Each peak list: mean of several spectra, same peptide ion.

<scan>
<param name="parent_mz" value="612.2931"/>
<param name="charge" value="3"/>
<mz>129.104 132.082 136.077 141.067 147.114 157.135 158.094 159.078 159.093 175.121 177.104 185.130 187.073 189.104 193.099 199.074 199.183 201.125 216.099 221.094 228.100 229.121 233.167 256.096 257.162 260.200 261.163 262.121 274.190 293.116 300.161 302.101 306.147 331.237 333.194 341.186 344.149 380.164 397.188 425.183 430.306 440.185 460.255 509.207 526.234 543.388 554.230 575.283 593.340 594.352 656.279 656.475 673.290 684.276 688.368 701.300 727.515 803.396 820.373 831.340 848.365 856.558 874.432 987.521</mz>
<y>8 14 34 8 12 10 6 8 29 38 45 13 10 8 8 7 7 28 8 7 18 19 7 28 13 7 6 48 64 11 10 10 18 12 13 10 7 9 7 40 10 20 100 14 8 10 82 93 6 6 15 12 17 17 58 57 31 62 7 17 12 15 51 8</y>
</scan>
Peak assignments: 175.121 y1, 274.190 y2, 460.255 y4, 575.283 y5, 688.368 y6, 803.396 y7, 874.432 y8, 987.521 y9, 262.121 b2, 425.183 b3, 554.230 b4, 701.300 b5, 848.365 b6, 158.094 y1-NH3, 257.162 y2-NH3, 177.104 a1, 397.188 a3, 526.234 a4, 820.373 a6, 157.135 internal LA-CO, 159.078 internal AD-CO, 185.130 internal LA, 187.073 internal AD, 193.099 internal GY-CO, 201.125 internal DL-CO, 221.094 internal GY, 229.121 internal DL, 233.167 internal FL-CO, 261.163 internal FL, 293.116 internal YE, 300.161 internal LAD, 302.101 internal DGE, 344.149 internal DLD, 440.185 internal YEF, 136.077 imm(Y)
Peptide call: [Carbamidomethyl]-FGYEFFLADLDGEVR (confidence 0.99)
Calculated monoisotopic mass: 1833.8574 Da
Backbone bonds with an ion: 12 of 14
Residues the ladder does not order: F1-G2, G12-E13

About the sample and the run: The sample was prepared from Escherichia coli. Note that fragmentation was by HCD.